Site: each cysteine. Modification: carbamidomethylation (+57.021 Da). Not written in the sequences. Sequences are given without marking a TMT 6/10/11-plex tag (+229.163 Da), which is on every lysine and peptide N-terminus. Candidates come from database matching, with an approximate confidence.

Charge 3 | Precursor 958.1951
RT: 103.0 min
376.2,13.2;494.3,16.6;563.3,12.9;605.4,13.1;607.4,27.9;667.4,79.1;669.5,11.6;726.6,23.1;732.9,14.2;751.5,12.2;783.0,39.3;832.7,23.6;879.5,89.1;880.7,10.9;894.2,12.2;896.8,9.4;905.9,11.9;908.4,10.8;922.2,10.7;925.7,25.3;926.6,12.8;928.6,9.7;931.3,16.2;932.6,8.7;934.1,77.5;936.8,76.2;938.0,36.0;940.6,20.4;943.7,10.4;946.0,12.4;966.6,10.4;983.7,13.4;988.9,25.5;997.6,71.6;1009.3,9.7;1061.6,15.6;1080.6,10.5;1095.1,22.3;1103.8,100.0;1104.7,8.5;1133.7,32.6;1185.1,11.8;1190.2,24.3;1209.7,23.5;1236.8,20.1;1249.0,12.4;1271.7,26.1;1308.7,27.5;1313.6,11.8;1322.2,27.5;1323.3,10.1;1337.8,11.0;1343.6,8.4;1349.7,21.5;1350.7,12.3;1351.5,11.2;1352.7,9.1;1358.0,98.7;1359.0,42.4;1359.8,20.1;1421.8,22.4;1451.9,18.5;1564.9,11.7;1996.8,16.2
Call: TYLGSSQNEVLNTKPDYQK (almost certain)
Monoisotopic mass: 2871.5587 Da; Mass error: +1.7 ppm; Bonds covered: 14 of 18; Source protein: Kinetochore-associated protein DSN1 homolog (DSN1, Q9H410); Protein positions: 258-276; Observed mass: 2871.563 Da; Peptide ends: one end was not made by the enzyme; Order not shown by the fragments: G4-S5, S6-Q7, P15-D16, Q18-K19
Peaks accounted for:
376.2,13.2 <y1+ or b5++>;494.3,16.6 <b2+>;563.3,12.9 <?>;605.4,13.1 <b9++>;607.4,27.9 <b3+>;667.4,79.1 <y3+>;669.5,11.6 <y7++>;726.6,23.1 <y8++>;732.9,14.2 <?>;751.5,12.2 <b5+>;783.0,39.3 <y9++>;832.7,23.6 <y10++>;879.5,89.1 <y5+>;880.7,10.9 <y5+ 13C>;894.2,12.2 <?>;896.8,9.4 <?>;905.9,11.9 <?>;908.4,10.8 <?>;922.2,10.7 <?>;925.7,25.3 <?>;926.6,12.8 <?>;928.6,9.7 <?>;931.3,16.2 <?>;932.6,8.7 <?>;934.1,77.5 <?>;936.8,76.2 <?>;938.0,36.0 <?>;940.6,20.4 <?>;943.7,10.4 <?>;946.0,12.4 <?>;966.6,10.4 <b7+>;983.7,13.4 <?>;988.9,25.5 <?>;997.6,71.6 <b14++>;1009.3,9.7 <y13-H2O++>;1061.6,15.6 <y14++>;1080.6,10.5 <b8+>;1095.1,22.3 <?>;1103.8,100.0 <b16++>;1104.7,8.5 <?>;1133.7,32.6 <y16++>;1185.1,11.8 <b17++>;1190.2,24.3 <y17++>;1209.7,23.5 <b9+>;1236.8,20.1 <y6+>;1249.0,12.4 <?>;1271.7,26.1 <y18++>;1308.7,27.5 <b10+>;1313.6,11.8 <?>;1322.2,27.5 <?>;1323.3,10.1 <?>;1337.8,11.0 <y7+>;1343.6,8.4 <?>;1349.7,21.5 <?>;1350.7,12.3 <?>;1351.5,11.2 <?>;1352.7,9.1 <?>;1358.0,98.7 <?>;1359.0,42.4 <?>;1359.8,20.1 <?>;1421.8,22.4 <b11+>;1451.9,18.5 <y8+>;1564.9,11.7 <y9+>;1996.8,16.2 <?>

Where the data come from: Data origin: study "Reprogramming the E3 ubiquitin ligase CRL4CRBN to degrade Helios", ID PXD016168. Organism(s): Homo sapiens. Experimental condition: run type: fraction series; strain: Jurkat; material: cells; health: T-cell acute lymphoblastic leukemia cell line; time: 4 hours; tmt channels: vehicle (DMSO) x3, ALV1 1 µM, ALV2 1 µM; fraction: 19. The digest was prepared with trypsin. Fragmentation was carried out by CID, with Orbitrap Fusion Lumos as the instrument. Expect fragment mass errors of up to 0.5 m/z.